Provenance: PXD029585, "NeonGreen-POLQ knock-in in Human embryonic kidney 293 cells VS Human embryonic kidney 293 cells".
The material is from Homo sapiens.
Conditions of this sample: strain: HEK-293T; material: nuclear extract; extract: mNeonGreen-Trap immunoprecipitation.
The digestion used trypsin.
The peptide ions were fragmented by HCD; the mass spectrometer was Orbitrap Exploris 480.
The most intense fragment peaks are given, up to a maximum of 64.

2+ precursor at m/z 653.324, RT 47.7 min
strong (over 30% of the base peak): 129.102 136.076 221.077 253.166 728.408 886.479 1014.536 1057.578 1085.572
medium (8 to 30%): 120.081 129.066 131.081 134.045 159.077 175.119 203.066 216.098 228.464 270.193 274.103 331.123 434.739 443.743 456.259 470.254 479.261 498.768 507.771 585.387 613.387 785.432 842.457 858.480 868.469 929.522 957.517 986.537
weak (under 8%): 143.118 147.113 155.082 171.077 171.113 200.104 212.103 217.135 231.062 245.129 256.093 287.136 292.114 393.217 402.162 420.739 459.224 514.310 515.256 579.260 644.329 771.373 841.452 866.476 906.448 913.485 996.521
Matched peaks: 134.045 (y1 +D) | 221.077 (y2 +S) | 292.114 (y3 +A) | 270.193 (b2 +LR) | 514.310 (b4 +PF) | 613.387 (b5 +V) | 728.408 (b6 +D) | 785.432 (b7 +G) | 393.217 (b7²⁺) | 886.479 (b8 +T) | 443.743 (b8²⁺) | 957.517 (b9 +A) | 479.261 (b9²⁺) | 1014.536 (b10 +G) | 507.771 (b10²⁺) | 1085.572 (b11 +A) | 203.066 (y2-H2O) | 274.103 (y3-H2O) | 331.123 (y4-H2O) | 402.162 (y5-H2O) | 253.166 (b2-NH3) | 868.469 (b8-H2O) | 434.739 (b8-H2O²⁺) | 470.254 (b9-H2O²⁺) | 996.521 (b10-H2O) | 498.768 (b10-H2O²⁺) | 585.387 (a5) | 858.480 (a8) | 929.522 (a9) | 986.537 (a10) | 1057.578 (a11) | 129.066 (internal-AG) | 131.081 (internal-GT-CO) | 159.077 (internal-GT) | 200.104 (internal-AGA) | 216.098 (internal-GAS) | 217.135 (internal-PF-CO) | 245.129 (internal-PF) | 287.136 (internal-GTAG) | 459.224 (internal-PFVD) | 120.081 (imm F)
Best hit: LRPFVDGTAGASD, high, 99%
Mods: none | Formula: C56H88N16O20 | Intensity explained: 81% | Bond coverage: 10 of 12 | Protein: Kinesin-like protein KIF22 (KIF22, Q14807) | Position in protein: 50-62 | Organism: Homo sapiens | Measured neutral mass: 1304.633 Da | Specificity: one end was not made by the enzyme | Residues whose order the peaks leave open: L1-R2, P3-F4